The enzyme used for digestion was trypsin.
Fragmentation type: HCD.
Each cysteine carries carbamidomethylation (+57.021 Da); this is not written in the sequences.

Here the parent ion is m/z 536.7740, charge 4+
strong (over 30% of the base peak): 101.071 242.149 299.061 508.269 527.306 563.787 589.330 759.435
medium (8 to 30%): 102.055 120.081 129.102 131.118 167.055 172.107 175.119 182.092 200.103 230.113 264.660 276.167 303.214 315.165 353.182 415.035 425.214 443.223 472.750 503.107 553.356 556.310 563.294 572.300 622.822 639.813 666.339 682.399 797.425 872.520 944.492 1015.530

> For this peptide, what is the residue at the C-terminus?
Arginine, i.e. R.

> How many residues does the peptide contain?
Residues: 18.

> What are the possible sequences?
LQNSIQESTQAFDEHLKR - 99%

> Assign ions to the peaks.
Imm-Q (101.071) | b2 (242.149) | y8²⁺ (508.269) | y9-NH3²⁺ (563.787) | y1 (175.119) | b4 (443.223) | y6 (797.425) | y11²⁺ (666.339) | y8 (1015.530) | y7 (944.492) | internal QA (200.103) | Imm-E (102.055) | b4-H2O (425.214) | y5 (682.399) | y7²⁺ (472.750) | Imm-F (120.081) | y10²⁺ (622.822) | internal QA-CO (172.107) | y4 (553.356) | internal TQ (230.113) | y9-H2O²⁺ (563.294) | y2 (303.214) | y9²⁺ (572.300) | internal NSI (315.165) | b5 (556.310)